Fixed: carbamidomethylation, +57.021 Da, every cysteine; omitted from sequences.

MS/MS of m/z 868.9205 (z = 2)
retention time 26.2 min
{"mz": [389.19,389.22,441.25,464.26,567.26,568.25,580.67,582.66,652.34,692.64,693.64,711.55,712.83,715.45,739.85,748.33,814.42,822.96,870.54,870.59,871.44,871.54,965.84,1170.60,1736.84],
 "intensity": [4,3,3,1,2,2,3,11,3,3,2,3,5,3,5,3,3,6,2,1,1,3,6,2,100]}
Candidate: AFVAGRPDLQDYGGDR
Posterior probability: 0.90
Close rivals: -
Mods: none
Chemical formula: C75H113N23O25
Error: -0.8 ppm
Explained intensity: 63%
From protein: SpsF-related cytidylyltransferase (CCNA_02946, A0A0H3CBW8)
Location: 221-236
Protein's organism: Caulobacter vibrioides
Precursor neutral mass: 1735.826 Da
Order taken from the database: A1-A4, G5-R6, P7-D8, Q10-D11, Y12-R16
Peaks accounted for: b4 (389.22) | b9++ (464.26) | y5 (567.26) | y10++ (568.25) | b8 (814.42) | b11 (1170.60) | precursor (1736.84)

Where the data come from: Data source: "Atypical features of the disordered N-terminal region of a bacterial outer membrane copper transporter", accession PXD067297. The sample was sourced from Caulobacter vibrioides NA1000. Recorded for this sample: strain: NA1000; medium: PYE. The peptides result from digestion with trypsin. What were the spectra measured on? timsTOF Pro.